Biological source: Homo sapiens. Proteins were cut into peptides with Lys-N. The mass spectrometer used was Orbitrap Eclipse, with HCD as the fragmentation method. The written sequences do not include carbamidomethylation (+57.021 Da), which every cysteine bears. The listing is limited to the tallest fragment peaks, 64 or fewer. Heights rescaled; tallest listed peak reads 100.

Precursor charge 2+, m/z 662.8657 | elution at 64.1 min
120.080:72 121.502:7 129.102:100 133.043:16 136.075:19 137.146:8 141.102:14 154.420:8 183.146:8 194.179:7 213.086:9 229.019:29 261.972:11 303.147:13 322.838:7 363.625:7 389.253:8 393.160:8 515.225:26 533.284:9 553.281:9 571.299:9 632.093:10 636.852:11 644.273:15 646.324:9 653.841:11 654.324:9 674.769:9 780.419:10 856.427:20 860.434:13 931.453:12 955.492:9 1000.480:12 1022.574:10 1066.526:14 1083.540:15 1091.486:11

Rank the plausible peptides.
KIQVLVEPDHF
Reliability: very high
Could also be: -

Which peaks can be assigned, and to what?
120.080 immonium F
303.147 y2
515.225 y4
644.273 y5
856.427 y7
955.492 y8
1022.574 b9
1066.526 y9-NH3
1083.540 y9

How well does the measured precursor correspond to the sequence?
The m/z should be 662.8666 in theory, so the error is -1.4 ppm.

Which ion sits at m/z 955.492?
The signal at m/z 955.492 corresponds to y8, namely the last 8 residues (VLVEPDHF), charge 1+.